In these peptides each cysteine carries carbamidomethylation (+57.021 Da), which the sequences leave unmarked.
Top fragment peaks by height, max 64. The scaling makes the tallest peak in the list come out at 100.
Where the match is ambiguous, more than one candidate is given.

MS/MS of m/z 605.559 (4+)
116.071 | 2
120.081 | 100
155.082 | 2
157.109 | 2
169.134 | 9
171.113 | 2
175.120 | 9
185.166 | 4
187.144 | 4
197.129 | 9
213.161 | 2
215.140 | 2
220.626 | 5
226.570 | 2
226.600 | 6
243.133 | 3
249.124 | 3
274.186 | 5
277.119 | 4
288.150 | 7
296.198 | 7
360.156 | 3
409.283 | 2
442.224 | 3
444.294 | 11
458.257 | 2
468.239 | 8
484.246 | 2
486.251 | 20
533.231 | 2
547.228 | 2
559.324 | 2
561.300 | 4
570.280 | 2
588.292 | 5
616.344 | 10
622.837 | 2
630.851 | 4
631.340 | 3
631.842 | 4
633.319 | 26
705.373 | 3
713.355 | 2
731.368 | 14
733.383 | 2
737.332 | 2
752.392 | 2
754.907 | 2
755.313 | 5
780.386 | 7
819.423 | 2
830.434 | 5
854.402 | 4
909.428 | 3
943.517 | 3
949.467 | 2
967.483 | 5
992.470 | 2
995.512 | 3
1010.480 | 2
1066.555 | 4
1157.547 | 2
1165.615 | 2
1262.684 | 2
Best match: RMPTFFETFPVVLVDGDGIVR, carrying an aluminium ion in place of three protons (+23.958 Da) at an undetermined site
Certainty: probable
Organism: Arabidopsis thaliana; Neutral mass: 2418.207 Da
Ion assignments:
175.120: y_1 +R
274.186: y_2 +V
444.294: y_4 +GI
559.324: y_5 +D
616.344: y_6 +G
854.402: y_8 +VD(+23.96)
967.483: y_9 +L
484.246: y_9++
1066.555: y_10 +V
1165.615: y_11 +V
1262.684: y_12 +P
631.842: y_12++
705.373: y_13++ +F
288.150: b_2 +RM
486.251: b_4 +PT
633.319: b_5 +F
780.386: b_6 +F
909.428: b_7 +E
1010.480: b_8 +T
1157.547: b_9 +F
157.109: y_1-H2O
949.467: y_9-H2O
622.837: y_12-H2O++
468.239: b_4-H2O
992.470: b_8-H2O
570.280: b_9-H2O++
458.257: a_4
752.392: a_6
169.134: int. PV-CO
171.113: int. GI
185.166: int. VL-CO
197.129: int. PV
213.161: int. VL
249.124: int. TF
277.119: int. FE
296.198: int. PVV
409.283: int. PVVL
120.081: imm. F

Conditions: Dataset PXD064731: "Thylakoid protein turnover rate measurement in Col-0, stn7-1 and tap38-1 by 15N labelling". Sample species: Arabidopsis thaliana. Recorded for this sample: strain: Col-0; genotype: wild type; treatment: 15N metabolic labelling. The protease used was trypsin. Recorded with HCD fragmentation (instrument: Orbitrap Exploris 240).